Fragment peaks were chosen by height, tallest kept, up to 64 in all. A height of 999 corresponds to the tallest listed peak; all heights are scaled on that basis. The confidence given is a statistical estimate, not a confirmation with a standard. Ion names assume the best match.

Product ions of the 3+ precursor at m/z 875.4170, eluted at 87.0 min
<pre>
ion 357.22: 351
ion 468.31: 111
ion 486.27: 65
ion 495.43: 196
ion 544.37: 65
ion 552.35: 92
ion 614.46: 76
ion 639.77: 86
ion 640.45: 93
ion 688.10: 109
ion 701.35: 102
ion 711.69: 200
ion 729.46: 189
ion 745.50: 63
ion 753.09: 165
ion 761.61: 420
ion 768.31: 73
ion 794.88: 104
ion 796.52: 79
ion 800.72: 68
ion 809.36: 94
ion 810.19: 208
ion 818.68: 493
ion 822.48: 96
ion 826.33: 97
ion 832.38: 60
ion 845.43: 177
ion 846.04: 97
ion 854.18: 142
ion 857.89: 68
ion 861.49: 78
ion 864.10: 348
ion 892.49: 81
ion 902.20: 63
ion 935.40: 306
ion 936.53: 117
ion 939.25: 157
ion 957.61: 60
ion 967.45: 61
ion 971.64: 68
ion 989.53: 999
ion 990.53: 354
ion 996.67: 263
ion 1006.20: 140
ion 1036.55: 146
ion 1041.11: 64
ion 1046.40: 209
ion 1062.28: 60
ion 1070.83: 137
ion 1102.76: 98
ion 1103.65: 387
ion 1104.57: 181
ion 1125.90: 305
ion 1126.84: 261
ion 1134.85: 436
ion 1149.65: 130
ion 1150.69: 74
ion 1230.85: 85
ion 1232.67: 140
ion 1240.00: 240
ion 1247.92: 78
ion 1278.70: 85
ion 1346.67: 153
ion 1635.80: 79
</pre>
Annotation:
mz,ion
357.22,y3
614.46,y5
729.46,y6
892.49,y7
989.53,y8
495.43,y8(2+)
1103.65,y9
552.35,y9(2+)
1232.67,y10
1346.67,y11
794.88,y13(2+)
845.43,y14(2+)
902.20,y15(2+)
1041.11,y17(2+)
544.37,b6
822.48,b8
935.40,b9
1036.55,b10
1149.65,b11
1278.70,b12
639.77,b12(2+)
761.61,b14(2+)
1635.80,b15
818.68,b15(2+)
1006.20,b18(2+)
1070.83,b19(2+)
1134.85,b20(2+)
1240.00,b22(2+)
971.64,y8-H2O
688.10,b13-H2O(2+)
809.36,b15-H2O(2+)
857.89,b16-H2O(2+)
1230.85,b22-H2O(2+)
468.31,y4-NH3 or b9(2+)
936.53,b9 iso1
990.53,y8 iso1
1104.57,y9 iso1
1150.69,b11 iso1
Interpretation: TGKAEGDYITLENENPYDEQPLK - 0.99
Chemical formula: C114H174N28O43
Mass error: +0.1 ppm
Intensity explained: 67%
Backbone bonds with an ion: 15 of 22
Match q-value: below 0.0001
Observed mass: 2623.229 Da
Order not shown by the fragments: T1-G6, D7-Y8, P21-L22

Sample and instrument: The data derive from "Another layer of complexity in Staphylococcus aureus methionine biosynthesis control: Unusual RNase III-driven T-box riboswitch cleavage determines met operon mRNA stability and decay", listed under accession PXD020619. Sampled organism(s): Staphylococcus aureus subsp. aureus str. Newman. The sample was digested using trypsin. The fragments were produced by CID. Expect fragment mass errors of up to 0.5 m/z.